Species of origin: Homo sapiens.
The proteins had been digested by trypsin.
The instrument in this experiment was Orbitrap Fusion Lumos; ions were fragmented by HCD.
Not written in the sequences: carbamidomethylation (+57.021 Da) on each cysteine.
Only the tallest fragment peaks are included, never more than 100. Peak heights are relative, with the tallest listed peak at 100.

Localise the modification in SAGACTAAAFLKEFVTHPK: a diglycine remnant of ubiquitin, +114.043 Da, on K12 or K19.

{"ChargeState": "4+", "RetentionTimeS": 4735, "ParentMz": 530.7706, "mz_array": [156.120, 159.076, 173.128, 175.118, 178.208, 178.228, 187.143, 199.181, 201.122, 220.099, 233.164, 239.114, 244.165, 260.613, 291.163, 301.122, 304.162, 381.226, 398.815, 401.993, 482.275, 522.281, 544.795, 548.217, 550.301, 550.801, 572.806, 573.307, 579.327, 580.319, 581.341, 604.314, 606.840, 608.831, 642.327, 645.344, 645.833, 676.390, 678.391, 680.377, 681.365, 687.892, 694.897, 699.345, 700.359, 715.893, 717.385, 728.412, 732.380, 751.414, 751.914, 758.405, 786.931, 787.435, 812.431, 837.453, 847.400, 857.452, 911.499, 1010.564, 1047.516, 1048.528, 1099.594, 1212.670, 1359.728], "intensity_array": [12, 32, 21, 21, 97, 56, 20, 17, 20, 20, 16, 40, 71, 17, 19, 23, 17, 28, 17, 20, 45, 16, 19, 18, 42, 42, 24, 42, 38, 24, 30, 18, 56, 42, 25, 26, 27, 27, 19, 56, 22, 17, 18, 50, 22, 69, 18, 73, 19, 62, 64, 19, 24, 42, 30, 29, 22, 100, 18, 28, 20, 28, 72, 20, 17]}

Agreement with y2 at 244.165, y6 at 728.412 and y7 at 857.452 is found for K12 but not for K19. The site turns out to be K12: SAGACTAAAFLK(+114.04)EFVTHPK.

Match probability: 0.99
Peak labels:
y2	244.17
y3	381.23
y4	482.28
y5	581.34
y6	728.41
y7	857.45
y8	1099.59
y8 2+	550.30
y9	1212.67
y9 2+	606.84
y10	1359.73
y10 2+	680.38
y11 2+	715.89
y12 2+	751.41
y13 2+	786.93
y14 2+	837.45
b2	159.08
b6	548.22
y8 2+ isotope	550.80
y12 2+ isotope	751.91
y13 2+ isotope	787.44